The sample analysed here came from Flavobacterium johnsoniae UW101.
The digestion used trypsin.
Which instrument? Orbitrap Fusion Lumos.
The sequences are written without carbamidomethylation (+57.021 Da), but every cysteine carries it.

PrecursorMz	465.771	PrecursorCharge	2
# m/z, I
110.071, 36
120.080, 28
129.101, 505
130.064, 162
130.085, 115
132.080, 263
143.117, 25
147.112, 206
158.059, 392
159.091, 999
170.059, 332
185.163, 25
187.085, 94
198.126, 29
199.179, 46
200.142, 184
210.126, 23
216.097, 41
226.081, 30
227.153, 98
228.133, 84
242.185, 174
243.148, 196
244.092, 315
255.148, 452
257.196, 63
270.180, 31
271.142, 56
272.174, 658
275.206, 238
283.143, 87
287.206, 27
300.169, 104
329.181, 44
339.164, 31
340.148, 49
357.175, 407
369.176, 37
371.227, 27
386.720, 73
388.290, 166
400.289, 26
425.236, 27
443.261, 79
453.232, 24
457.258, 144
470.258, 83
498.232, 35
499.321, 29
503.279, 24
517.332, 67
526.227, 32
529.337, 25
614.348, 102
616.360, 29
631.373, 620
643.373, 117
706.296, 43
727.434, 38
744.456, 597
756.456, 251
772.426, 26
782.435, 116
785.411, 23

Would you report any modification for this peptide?
Nope.

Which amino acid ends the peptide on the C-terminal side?
Lysine, K.

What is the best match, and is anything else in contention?
  WLNELKK [0.99]

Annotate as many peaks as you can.
129.101 (y1-H2O+); 130.085 (y1-NH3+); 147.112 (y1+); 159.091 (immonium W); 216.097 (internal NE-CO); 226.081 (internal NE-H2O); 228.133 (internal LN); 242.185 (internal LK); 244.092 (internal NE); 257.196 (y2-H2O+); 272.174 (a2+); 275.206 (y2+); 300.169 (b2+); 339.164 (internal LNE-H2O); 357.175 (internal LNE); 371.227 (internal ELK); 388.290 (y3+); 457.258 (parent-NH3++); 470.258 (internal LNEL); 499.321 (y4-H2O+); 517.332 (y4+); 526.227 (b4-NH3+); 614.348 (y5-NH3+); 631.373 (y5+); 727.434 (y6-NH3+); 744.456 (y6+)

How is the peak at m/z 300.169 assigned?
m/z 300.169 is b2+: the first 2 residues (WL), charge 1+.

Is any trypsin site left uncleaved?
The peptide has 1, after K6.

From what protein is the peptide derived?
ECF subfamily RNA polymerase sigma-24 subunit (Fjoh_1275, A5FKG6), residues 87 to 93.